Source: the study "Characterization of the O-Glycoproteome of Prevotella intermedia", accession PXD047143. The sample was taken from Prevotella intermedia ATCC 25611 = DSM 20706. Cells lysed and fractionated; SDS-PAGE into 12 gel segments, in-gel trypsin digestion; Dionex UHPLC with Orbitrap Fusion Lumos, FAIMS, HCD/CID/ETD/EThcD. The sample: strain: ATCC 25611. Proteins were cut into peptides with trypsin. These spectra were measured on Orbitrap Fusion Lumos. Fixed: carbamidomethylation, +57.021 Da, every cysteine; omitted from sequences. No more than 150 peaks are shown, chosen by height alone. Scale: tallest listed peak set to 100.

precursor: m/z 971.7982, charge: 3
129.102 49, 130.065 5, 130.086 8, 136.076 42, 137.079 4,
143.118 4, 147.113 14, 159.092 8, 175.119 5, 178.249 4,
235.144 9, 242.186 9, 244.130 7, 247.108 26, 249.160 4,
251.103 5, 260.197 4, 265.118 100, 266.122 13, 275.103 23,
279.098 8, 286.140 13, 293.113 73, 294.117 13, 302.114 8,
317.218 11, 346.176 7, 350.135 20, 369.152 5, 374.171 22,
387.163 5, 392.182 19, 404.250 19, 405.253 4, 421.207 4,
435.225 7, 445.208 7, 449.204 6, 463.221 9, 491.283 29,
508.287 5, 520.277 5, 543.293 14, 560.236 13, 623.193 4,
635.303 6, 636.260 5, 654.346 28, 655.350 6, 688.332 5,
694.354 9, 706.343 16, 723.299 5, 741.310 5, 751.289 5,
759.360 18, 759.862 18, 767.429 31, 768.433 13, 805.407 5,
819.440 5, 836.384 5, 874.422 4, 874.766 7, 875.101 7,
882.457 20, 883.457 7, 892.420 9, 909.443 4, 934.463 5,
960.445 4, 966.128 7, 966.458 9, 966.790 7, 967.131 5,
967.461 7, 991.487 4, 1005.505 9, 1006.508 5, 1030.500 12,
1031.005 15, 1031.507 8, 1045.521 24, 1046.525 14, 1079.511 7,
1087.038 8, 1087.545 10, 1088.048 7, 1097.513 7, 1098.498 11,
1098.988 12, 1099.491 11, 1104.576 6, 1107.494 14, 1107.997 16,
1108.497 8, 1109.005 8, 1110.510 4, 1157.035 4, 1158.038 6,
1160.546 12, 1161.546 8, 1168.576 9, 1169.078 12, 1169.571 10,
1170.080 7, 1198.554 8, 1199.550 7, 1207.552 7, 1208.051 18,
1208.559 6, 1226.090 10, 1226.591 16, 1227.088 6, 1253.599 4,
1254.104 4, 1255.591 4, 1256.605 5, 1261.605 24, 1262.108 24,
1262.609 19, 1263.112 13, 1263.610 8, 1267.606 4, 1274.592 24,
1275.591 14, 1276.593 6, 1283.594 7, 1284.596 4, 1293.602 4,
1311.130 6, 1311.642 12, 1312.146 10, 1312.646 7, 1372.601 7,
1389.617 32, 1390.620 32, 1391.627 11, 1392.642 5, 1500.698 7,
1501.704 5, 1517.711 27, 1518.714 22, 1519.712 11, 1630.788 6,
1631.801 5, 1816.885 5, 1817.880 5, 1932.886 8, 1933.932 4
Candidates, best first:
1. EYVADYLKDWIKDNDYDLYSSGLK [0.99]
Chemical formula: C134H193N29O44
Calculated monoisotopic mass: 2912.3756 Da
Explained intensity: 75%
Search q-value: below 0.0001
Precursor neutral mass: 2912.373 Da
Matched peaks:
265.118 → a2
293.113 → b2
129.102 → y1-H2O
136.076 → immonium Y
1389.617 → y12
1390.620 → y12+i
767.429 → y7
491.283 → y5
654.346 → y6
1517.711 → y13
1274.592 → y11
1261.605 → y21²⁺
1045.521 → y9
1262.108 → y21²⁺+i
275.103 → b2-H2O
374.171 → b3-H2O
1518.714 → y13+i
882.457 → y8
350.135 → ADY internal
404.250 → y4
1262.609 → y21²⁺+2i
392.182 → b3
759.862 → y13²⁺+i
759.360 → y13²⁺
1226.591 → y20²⁺+i
1031.005 → y17²⁺+i
147.113 → y1
1046.525 → y9+i
1275.591 → y11+i
543.293 → LKDW internal
286.140 → VAD internal
294.117 → b2+i
1263.112 → y21²⁺+3i
768.433 → y7+i
560.236 → b5-H2O
266.122 → a2+i
1030.500 → y17²⁺
1160.546 → y10
1169.078 → y19²⁺+i
1519.712 → y13+2i
317.218 → y3
1391.627 → y12+2i
1087.545 → y18²⁺+i
1169.571 → y19²⁺+2i
1226.090 → y20²⁺
463.221 → b4
966.458 → precursor-NH3³⁺+i
1168.576 → y19²⁺
242.186 → y2-H2O
159.092 → immonium W
302.114 → DW internal
1161.546 → y10+i
1031.507 → y17²⁺+2i
279.098 → DY internal
130.086 → y1-NH3
1087.038 → y18²⁺
883.457 → y8+i
966.128 → precursor-NH3³⁺
1079.511 → b9-H2O
1372.601 → y12-NH3
966.790 → precursor-NH3³⁺+2i
1088.048 → y18²⁺+2i
1500.698 → y13-NH3
1097.513 → b9
435.225 → a4
244.130 → KD internal
1170.080 → y19²⁺+3i
445.208 → b4-H2O
1283.594 → b10
655.350 → y6+i
449.204 → YVAD internal
1630.788 → y14
1227.088 → y20²⁺+2i
1276.593 → y11+2i
1816.885 → y15
1501.704 → y13-NH3+i
520.277 → DYLK internal
1631.801 → y14+i
836.384 → b7-H2O
967.131 → precursor-NH3³⁺+3i
251.103 → YS internal
723.299 → b6-H2O
1817.880 → y15+i
741.310 → b6
1392.642 → y12+3i
260.197 → y2
1284.596 → b10+i
405.253 → y4+i
137.079 → immonium Y+i